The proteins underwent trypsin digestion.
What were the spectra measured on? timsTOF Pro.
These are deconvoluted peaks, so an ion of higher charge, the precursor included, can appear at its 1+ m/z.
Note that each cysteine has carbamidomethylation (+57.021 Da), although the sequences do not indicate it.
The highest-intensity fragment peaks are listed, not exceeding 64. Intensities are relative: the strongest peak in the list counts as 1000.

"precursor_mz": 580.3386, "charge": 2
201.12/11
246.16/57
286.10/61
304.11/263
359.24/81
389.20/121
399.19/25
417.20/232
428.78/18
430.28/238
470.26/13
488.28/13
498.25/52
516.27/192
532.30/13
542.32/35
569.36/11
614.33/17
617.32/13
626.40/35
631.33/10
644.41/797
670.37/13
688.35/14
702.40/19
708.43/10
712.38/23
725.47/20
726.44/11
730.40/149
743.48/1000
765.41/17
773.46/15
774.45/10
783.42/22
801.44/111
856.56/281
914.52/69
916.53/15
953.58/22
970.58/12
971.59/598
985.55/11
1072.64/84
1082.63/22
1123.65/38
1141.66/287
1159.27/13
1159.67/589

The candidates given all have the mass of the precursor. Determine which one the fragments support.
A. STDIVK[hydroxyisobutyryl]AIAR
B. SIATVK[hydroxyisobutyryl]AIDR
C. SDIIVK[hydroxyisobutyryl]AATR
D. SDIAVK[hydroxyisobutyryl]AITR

Option A, STDIVK[hydroxyisobutyryl]AIAR. Totals of matched b and y ions: 16 for A, 3 for B, 2 for C and 2 for D.

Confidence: 90%
Peak labels: 246.16 (y2) | 286.10 (b3-H2O) | 304.11 (b3) | 359.24 (y3) | 389.20 (a4) | 399.19 (b4-H2O) | 417.20 (b4) | 428.78 (y7++) | 430.28 (y4) | 498.25 (b5-H2O) | 516.27 (b5) | 542.32 (int DIVK[hydroxyisobutyryl]) | 644.41 (y5) | 702.40 (a6) | 730.40 (b6) | 743.48 (y6) | 783.42 (b7-H2O) | 801.44 (b7) | 856.56 (y7) | 914.52 (b8) | 953.58 (y8-H2O) | 971.59 (y8) | 985.55 (b9) | 1072.64 (y9) | 1159.67 (p)